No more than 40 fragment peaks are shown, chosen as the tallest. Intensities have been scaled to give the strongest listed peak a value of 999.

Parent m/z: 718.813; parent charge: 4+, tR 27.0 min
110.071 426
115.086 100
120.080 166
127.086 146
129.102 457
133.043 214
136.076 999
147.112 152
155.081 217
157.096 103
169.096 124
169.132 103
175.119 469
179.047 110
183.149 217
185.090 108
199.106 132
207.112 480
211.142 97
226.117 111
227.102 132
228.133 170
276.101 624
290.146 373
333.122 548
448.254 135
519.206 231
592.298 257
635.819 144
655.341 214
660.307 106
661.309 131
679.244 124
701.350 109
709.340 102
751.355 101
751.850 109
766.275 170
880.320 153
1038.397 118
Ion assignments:
  175.119 y1
  290.146 y2
  519.206 y5
  679.244 y6
  766.275 y7
  880.320 y8
  1038.397 y10
  709.340 b12²⁺
  207.112 a2
  157.096 int(PS-CO)
  185.090 int(PS)
  110.071 immonium H
  120.080 immonium F
  133.043 immonium C(cam)
  136.076 immonium Y
Potential peptides:
* AYPSDHRITTFQSC[+57.0215]AVSANSC[+57.0215]GGDDR - probable, 90%
Elemental formula: C116H178N38O44S2
Matched intensity: 47%
Precursor neutral mass: 2871.223 Da

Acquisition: Ions fragmented via HCD. Sample: chemically synthesised peptides.